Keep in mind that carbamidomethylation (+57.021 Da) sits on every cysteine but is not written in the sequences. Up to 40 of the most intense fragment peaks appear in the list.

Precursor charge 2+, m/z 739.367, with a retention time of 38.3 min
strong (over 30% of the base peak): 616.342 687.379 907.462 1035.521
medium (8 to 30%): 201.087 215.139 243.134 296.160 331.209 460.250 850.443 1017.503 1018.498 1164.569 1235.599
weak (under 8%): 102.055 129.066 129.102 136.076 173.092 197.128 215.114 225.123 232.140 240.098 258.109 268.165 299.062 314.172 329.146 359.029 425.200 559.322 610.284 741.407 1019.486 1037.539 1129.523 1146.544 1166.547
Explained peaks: nothing assigned
Assignment: unknown
Neutral mass: 1476.719 Da

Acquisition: In terms of species, the sample is from Candida albicans. Sample details: strain: T0; genotype: wild type; material: cells; medium: YPD; time: exponential phase (OD 1.0-1.5). Cleaved with trypsin. Recorded on Q Exactive.